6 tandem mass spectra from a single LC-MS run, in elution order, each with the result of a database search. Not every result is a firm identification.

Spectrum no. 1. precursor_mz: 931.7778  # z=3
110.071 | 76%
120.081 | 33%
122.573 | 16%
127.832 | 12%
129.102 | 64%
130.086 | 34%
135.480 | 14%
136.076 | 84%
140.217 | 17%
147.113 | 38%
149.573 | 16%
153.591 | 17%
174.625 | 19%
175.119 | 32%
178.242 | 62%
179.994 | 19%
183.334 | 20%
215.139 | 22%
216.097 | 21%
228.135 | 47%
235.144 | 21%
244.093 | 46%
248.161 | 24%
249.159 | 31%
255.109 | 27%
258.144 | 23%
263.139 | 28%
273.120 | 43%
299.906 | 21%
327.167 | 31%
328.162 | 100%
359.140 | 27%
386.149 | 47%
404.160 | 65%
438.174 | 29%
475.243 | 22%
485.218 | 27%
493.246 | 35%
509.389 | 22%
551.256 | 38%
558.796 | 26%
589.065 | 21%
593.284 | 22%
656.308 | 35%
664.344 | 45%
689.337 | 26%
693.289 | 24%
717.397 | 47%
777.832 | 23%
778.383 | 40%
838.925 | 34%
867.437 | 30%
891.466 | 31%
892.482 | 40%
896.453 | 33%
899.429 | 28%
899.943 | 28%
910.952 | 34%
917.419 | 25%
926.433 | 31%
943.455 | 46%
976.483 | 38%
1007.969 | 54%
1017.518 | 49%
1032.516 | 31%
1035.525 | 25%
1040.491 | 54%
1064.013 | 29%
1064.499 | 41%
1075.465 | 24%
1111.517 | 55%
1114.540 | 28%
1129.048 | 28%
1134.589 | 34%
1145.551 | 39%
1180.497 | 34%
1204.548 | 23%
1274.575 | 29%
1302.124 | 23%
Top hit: NEGHIINIGSVAGDAAYANGNVYC(pam)ATK
Confidence: 0.75
Other candidates: other, 0.25
Ion assignments: 110.071 (imm. H); 129.102 (y1-H2O); 130.086 (y1-NH3); 136.076 (imm. Y); 147.113 (y1); 216.097 (a2); 228.135 (int. VAG); 244.093 (b2); 248.161 (y2); 258.144 (int. IGS); 273.120 (a3); 438.174 (b4); 493.246 (y4); 551.256 (b5); 558.796 (b11-H2O^2+); 656.308 (y5); 664.344 (b6); 689.337 (b14^2+); 778.383 (b7); 891.466 (b8); 926.433 (y8); 1017.518 (b10-H2O); 1035.525 (b10); 1040.491 (y9); 1111.517 (y10); 1134.589 (b11); 1274.575 (y11)

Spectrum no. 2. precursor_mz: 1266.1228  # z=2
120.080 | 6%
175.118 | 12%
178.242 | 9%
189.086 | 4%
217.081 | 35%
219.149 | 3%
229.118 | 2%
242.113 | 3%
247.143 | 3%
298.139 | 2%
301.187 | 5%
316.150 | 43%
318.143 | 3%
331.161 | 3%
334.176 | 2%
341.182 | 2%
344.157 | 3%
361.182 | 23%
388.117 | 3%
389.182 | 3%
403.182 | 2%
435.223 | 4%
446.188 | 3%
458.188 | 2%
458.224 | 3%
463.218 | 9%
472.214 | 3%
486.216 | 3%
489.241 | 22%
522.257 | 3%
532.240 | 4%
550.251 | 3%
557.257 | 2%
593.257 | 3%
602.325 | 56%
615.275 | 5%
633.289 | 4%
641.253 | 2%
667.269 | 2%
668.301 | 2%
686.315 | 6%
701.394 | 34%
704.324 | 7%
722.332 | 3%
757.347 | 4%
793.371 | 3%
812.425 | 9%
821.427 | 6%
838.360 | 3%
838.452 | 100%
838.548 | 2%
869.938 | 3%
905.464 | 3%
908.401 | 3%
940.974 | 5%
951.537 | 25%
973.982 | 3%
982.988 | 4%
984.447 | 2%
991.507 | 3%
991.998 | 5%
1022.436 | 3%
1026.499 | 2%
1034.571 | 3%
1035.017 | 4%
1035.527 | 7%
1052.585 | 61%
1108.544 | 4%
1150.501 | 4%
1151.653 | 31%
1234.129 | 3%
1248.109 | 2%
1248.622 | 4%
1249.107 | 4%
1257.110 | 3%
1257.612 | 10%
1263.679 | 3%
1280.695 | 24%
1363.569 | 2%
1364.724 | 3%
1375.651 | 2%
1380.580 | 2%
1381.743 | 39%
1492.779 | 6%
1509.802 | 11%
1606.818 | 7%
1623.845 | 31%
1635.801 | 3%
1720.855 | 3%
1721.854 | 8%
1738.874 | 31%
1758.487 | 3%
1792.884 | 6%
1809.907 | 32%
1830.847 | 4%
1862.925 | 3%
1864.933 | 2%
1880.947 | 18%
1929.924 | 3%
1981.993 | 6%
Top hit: SEVFSTAADNQTEVTIHVLQGER
Confidence: 0.99
Other candidates: -
Taxon: Prevotella intermedia
Ion assignments: 120.080 (imm. F); 175.118 (y1); 189.086 (a2); 217.081 (b2); 219.149 (int. VF-CO); 229.118 (int. EV); 247.143 (int. VF); 298.139 (b3-H2O); 316.150 (b3); 331.161 (int. STAA); 334.176 (int. VFS); 344.157 (y3-NH3); 361.182 (y3); 435.223 (a4); 458.224 (int. QTEV); 463.218 (b4); 472.214 (y4-NH3); 489.241 (y4); 522.257 (a5); 532.240 (b5-H2O); 550.251 (b5); 602.325 (y5); 633.289 (b6-H2O); 701.394 (y6); 704.324 (b7-H2O); 722.332 (b7); 793.371 (b8); 812.425 (y14^2+); 821.427 (y7-NH3); 838.452 (y7); 869.938 (y15^2+); 905.464 (y16^2+); 908.401 (b9); 940.974 (y17^2+); 951.537 (y8); 982.988 (y18-NH3^2+); 991.507 (y18^2+); 1022.436 (b10); 1026.499 (y19-NH3^2+); 1034.571 (y9-H2O); 1035.017 (y19^2+); 1035.527 (y19^2+ 13C); 1052.585 (y9); 1108.544 (y20^2+); 1150.501 (b11); 1151.653 (y10); 1257.110 (precursor-H2O^2+); 1257.612 (precursor-NH3^2+); 1263.679 (y11-NH3); 1280.695 (y11); 1363.569 (b13-NH3); 1364.724 (y12-NH3); 1380.580 (b13); 1381.743 (y12); 1492.779 (y13-NH3); 1509.802 (y13); 1606.818 (y14-NH3); 1623.845 (y14); 1720.855 (y15-H2O); 1721.854 (y15-NH3); 1738.874 (y15); 1792.884 (y16-NH3); 1809.907 (y16); 1830.847 (b17); 1862.925 (y17-H2O); 1880.947 (y17); 1929.924 (b18); 1981.993 (y18)

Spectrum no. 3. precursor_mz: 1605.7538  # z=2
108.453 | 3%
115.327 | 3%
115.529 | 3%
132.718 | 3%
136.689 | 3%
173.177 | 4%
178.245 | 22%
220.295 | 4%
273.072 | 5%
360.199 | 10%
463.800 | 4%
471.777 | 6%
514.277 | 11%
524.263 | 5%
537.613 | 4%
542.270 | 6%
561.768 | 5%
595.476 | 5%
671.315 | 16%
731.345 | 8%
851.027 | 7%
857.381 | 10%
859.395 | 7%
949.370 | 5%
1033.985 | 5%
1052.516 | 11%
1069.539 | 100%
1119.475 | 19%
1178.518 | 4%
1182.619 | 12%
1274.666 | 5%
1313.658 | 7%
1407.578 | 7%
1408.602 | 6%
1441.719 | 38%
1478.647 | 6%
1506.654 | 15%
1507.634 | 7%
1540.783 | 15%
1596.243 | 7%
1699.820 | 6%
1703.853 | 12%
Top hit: AVFSHEGEFDSSNVYVGAMIPLQNQEGQR selected as M+1
Confidence: 0.99
Other candidates: -
Ion assignments: 360.199 (y3); 514.277 (a5); 524.263 (b5-H2O); 542.270 (b5); 671.315 (b6); 731.345 (y6); 857.381 (b8); 859.395 (y7); 1052.516 (y9-NH3); 1069.539 (y9); 1119.475 (b10); 1182.619 (y10); 1313.658 (y11); 1407.578 (b13); 1441.719 (y13); 1478.647 (a14); 1506.654 (b14); 1540.783 (y14); 1596.243 (precursor-H2O^2+); 1703.853 (y15)

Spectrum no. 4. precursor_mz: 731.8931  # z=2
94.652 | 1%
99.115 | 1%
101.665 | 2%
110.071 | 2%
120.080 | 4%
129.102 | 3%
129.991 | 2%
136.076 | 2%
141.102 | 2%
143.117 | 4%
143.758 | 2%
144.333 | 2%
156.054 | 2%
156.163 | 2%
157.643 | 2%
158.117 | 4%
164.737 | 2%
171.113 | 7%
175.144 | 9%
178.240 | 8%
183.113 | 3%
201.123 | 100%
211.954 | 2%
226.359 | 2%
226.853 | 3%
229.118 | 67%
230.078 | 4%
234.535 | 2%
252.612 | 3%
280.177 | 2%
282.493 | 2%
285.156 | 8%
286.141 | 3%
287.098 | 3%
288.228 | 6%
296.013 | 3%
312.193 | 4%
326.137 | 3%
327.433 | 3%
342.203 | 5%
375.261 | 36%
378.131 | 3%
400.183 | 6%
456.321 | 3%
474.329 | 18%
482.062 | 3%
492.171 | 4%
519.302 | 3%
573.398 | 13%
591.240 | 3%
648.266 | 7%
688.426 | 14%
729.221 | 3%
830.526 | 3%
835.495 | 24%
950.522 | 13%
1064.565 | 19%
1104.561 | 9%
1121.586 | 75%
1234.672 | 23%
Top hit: not identified

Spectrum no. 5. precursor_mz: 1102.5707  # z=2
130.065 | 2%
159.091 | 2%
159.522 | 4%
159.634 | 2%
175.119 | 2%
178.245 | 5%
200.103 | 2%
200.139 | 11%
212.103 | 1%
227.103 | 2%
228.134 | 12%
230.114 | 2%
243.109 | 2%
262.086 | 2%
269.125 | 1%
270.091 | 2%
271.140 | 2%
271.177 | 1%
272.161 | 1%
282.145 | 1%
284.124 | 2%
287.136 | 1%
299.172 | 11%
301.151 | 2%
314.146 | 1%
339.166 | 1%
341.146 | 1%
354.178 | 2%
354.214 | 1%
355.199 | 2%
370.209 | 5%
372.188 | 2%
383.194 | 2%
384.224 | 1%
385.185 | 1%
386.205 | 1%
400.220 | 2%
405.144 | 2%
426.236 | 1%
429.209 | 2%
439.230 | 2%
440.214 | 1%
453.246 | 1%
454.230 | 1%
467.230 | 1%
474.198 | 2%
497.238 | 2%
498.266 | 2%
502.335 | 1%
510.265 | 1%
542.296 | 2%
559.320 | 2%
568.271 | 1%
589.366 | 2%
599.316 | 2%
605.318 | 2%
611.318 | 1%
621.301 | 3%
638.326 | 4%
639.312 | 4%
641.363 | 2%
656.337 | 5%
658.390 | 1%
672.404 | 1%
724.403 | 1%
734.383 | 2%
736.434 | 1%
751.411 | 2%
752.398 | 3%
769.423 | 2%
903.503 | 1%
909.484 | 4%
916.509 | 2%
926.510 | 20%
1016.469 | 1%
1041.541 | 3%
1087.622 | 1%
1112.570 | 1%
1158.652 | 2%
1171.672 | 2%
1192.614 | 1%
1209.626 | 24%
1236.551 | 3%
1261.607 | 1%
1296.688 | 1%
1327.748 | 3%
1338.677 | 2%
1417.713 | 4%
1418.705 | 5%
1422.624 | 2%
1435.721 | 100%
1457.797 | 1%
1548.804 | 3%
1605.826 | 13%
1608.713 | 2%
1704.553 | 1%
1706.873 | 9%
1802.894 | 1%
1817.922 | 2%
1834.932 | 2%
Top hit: NIAAQTGIPEPADW(kyn)FSTLLR
Confidence: 0.90
Other candidates: -
Taxon: Prevotella intermedia
Ion assignments: 159.091 (imm. W); 175.119 (y1); 200.103 (int. AQ); 200.139 (a2); 212.103 (int. QT-H2O); 227.103 (int. PE); 228.134 (b2); 230.114 (int. QT); 269.125 (int. QTG-H2O); 271.140 (int. AAQ); 271.177 (a3); 272.161 (int. TGI); 282.145 (b3-NH3); 284.124 (int. PAD); 287.136 (int. QTG); 299.172 (b3); 301.151 (int. AQT); 370.209 (b4); 372.188 (int. AAQT); 384.224 (int. IAAQ); 400.220 (int. QTGI); 474.198 (int. PADW(kyn)); 498.266 (b5); 502.335 (y4); 589.366 (y5); 599.316 (b6); 605.318 (y10^2+); 638.326 (b7-H2O); 639.312 (b7-NH3); 656.337 (b7); 736.434 (y6); 751.411 (b8-H2O); 752.398 (b8-NH3); 769.423 (b8); 909.484 (y7-NH3); 926.510 (y7); 1041.541 (y8); 1112.570 (y9); 1209.626 (y10); 1261.607 (b13-NH3); 1338.677 (y11); 1417.713 (y12-H2O); 1418.705 (y12-NH3); 1435.721 (y12); 1548.804 (y13); 1605.826 (y14); 1706.873 (y15); 1817.922 (y16-NH3); 1834.932 (y16)

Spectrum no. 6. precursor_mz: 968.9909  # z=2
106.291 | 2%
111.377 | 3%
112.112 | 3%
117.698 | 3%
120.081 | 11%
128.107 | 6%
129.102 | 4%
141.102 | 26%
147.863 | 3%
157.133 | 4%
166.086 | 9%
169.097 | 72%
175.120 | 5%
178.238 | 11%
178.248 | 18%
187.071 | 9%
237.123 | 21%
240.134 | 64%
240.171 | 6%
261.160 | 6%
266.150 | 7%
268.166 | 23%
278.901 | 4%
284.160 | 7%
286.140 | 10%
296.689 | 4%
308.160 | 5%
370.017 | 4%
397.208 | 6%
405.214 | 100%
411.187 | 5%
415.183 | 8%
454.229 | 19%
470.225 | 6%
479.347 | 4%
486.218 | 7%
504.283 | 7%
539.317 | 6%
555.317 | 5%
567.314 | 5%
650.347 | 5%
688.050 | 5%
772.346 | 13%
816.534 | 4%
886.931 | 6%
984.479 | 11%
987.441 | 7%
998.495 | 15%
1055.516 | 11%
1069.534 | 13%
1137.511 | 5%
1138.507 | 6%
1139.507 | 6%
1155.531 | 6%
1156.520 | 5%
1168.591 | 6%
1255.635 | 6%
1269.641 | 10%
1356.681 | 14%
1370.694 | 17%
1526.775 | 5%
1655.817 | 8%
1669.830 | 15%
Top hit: DAVEATNANTSVIFVPAAF
Confidence: 0.99
Other candidates: -
Taxon: Prevotella intermedia; Termini: one end was not made by the enzyme
Ion assignments: 120.081 (imm. F); 166.086 (y1); 187.071 (b2); 237.123 (y2); 240.134 (int. PAA); 268.166 (int. VPA); 286.140 (b3); 308.160 (y3); 405.214 (y4); 415.183 (b4); 486.218 (b5); 504.283 (y5); 772.346 (b8); 987.441 (b10); 1155.531 (b12-H2O); 1156.520 (b12-NH3)

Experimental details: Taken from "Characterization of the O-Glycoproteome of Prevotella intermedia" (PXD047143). The origin of the sample is Prevotella intermedia ATCC 25611 = DSM 20706. Recorded for this sample: strain: ATCC 25611. The proteins had been digested by trypsin. Run on Orbitrap Fusion Lumos, fragmented with HCD.